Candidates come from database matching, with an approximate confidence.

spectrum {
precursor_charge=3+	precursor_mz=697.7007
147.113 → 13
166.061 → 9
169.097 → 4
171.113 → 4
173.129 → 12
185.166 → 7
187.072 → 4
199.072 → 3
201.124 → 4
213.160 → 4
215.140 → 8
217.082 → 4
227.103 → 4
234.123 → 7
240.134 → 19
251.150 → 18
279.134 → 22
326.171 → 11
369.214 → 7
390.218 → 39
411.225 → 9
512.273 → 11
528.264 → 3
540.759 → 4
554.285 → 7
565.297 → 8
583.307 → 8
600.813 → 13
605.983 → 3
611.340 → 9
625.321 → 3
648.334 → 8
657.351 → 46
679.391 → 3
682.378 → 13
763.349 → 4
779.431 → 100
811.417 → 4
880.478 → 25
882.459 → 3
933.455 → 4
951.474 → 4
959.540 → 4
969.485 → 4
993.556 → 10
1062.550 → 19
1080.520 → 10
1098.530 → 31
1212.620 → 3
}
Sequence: EKPEVIDASELTPAVTTYK
Match confidence: 99%
Modifications: none | Molecular formula: C93H151N21O33 | Calculated monoisotopic mass: 2090.0783 Da | Precursor mass error: +0.9 ppm | Share of listed intensity explained: 71% | Bonds covered: 12 of 18 | Protein's organism: Streptococcus sp. | Residues the ladder does not order: E1-V5, I6-D7, T17-Y18
Marked peaks: 779.431 y7, 390.218 y7 2+, 1098.530 b10, 880.478 y8, 240.134 b2-H2O, 147.113 y1, 682.378 y6, 173.129 int VT-CO, 326.171 int PEV, 512.273 y4, 993.556 y9, 1080.520 b10-H2O, 411.225 y3, 611.340 y5, 215.140 int LT, 565.297 b5-H2O, 583.307 b5, 185.166 int VI-CO, 369.214 int TPAV, 554.285 int PEVID, 169.097 b3-H2O 2+, 171.113 int AV, 187.072 int DA, 201.124 int VT, 213.160 int VI, 217.082 int SE, 227.103 int PE, 540.759 b10-H2O 2+, 811.417 b7, 951.474 b9-H2O, 969.485 b9, 199.072 int SE-H2O, 625.321 int PEVIDA, 882.459 b8

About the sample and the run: The sample analysed here came from Mus musculus. Conditions of this sample: material: brain. Proteolysis: trypsin. Mass spectrometer used: Q Exactive.